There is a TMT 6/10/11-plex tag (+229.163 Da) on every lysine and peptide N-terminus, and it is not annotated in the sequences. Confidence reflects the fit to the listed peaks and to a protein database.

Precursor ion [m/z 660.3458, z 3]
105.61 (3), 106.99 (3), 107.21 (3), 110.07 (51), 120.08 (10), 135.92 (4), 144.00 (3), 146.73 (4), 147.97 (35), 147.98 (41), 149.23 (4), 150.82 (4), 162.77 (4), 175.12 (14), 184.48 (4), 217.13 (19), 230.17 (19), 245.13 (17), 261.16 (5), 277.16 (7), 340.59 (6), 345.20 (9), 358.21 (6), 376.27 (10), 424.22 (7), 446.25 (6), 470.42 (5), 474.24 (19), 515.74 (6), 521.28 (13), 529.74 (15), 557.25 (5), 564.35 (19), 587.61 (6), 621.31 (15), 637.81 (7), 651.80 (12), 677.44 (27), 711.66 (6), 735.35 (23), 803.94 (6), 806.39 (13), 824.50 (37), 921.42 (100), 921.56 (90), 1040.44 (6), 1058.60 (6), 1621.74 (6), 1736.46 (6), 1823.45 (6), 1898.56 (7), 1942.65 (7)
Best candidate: DEFNADHPFIYIIR
Estimated probability: 99%
PTMs: only the fixed ones
Formula: C90[13C]4H136N21[15N]O25
Theoretical neutral mass: 1978.0152 Da
Precursor error: +0.2 ppm
Explained intensity: 72%
Species: Canis lupus
Neutral mass: 1978.016 Da
Order not shown by the fragments: Y11-I13
What each peak is: 175.12 y1 | 564.35 y4 | 677.44 y5 | 824.50 y6 | 921.56 y7 | 345.20 b1 | 474.24 b2 | 621.31 b3 | 735.35 b4 | 806.39 b5 | 921.42 b6 | 529.74 b7++ | 651.80 b9++ | 446.25 a2 | 217.13 PF-CO internal | 245.13 PF internal | 261.16 FI internal | 277.16 IY internal | 358.21 PFI internal | 424.22 FIY internal | 521.28 PFIY internal | 110.07 immonium H | 120.08 immonium F | 230.17 intact tag

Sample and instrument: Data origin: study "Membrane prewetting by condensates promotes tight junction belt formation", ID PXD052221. The biological material was derived from Canis lupus familiaris. The sample: strain: MDCK-II. Digestion of the proteins employed trypsin. Instrument used: Orbitrap Fusion Lumos.